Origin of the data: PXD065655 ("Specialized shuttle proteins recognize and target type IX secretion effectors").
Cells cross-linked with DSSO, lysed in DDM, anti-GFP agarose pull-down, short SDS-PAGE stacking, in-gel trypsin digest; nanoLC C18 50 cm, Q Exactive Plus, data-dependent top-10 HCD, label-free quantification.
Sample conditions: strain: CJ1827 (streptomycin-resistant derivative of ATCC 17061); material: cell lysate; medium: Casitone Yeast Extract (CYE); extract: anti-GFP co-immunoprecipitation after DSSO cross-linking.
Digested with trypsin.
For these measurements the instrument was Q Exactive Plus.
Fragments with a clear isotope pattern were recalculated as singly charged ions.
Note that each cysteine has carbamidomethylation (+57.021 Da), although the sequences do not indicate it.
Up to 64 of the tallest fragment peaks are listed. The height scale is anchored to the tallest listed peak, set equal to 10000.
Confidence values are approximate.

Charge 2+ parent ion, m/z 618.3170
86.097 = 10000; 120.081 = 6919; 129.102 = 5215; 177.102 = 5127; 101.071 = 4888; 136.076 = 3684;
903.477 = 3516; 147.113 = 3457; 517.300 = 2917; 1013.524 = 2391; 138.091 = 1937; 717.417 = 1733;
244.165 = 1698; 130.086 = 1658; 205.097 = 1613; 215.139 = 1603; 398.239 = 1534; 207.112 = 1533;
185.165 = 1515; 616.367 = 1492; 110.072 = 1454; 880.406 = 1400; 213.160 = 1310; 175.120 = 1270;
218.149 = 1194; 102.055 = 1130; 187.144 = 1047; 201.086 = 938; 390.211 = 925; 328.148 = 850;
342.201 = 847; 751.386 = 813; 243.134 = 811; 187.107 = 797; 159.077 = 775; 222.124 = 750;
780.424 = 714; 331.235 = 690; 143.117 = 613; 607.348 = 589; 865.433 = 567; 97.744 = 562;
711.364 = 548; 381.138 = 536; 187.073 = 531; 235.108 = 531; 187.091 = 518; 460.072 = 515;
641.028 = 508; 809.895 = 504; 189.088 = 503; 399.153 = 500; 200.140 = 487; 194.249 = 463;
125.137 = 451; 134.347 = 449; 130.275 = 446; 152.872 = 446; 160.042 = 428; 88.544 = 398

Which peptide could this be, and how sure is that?
GFQGETVADLAK [confident, 99%]

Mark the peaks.
86.097 = immonium L/I | 101.071 = immonium Q | 102.055 = immonium E | 120.081 = immonium F | 129.102 = y1-H2O | 130.086 = y1-NH3 | 147.113 = y1 | 159.077 = int. GE-CO | 177.102 = a2 | 187.073 = int. GE | 200.140 = y2-H2O | 205.097 = b2 | 218.149 = y2 | 331.235 = y3 | 517.300 = y5 | 616.367 = y6 | 717.417 = y7 | 903.477 = y9 | 1013.524 = y10-H2O